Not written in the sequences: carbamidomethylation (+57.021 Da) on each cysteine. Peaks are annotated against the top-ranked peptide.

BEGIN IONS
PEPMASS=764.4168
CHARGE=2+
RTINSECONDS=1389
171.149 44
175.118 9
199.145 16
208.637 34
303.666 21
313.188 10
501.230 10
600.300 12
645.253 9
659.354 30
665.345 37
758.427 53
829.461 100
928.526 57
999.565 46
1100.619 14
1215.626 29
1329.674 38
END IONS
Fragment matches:
m/z 175.118: y1 +R
m/z 659.354: y6
m/z 758.427: y7 +V
m/z 829.461: y8 +A
m/z 928.526: y9 +V
m/z 999.565: y10 +A
m/z 1100.619: y11 +T
m/z 1215.626: y12 +D
m/z 1329.674: y13 +N
m/z 665.345: y13++
m/z 199.145: b2 +VV
m/z 313.188: b3 +N
m/z 600.300: b6 +DTA
m/z 171.149: a2
ID: VVNDTAVAVNQGGKR - 0.99
Calculated monoisotopic mass: 1526.8165 Da
Precursor error: +1.7 ppm
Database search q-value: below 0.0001
Order not shown by the fragments: N10-K14

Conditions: The sample analysed here came from Burkholderia sp. H5.7(2011). Sample details: strain: SRS-46; genome: SAMN08567954; material: cells; treatment: untreated (no uranium); dose: 0 µM uranium; time: 1 day; medium: 4 M medium with 0.04% yeast extract. enzyme=trypsin. The peptides were measured on Q Exactive.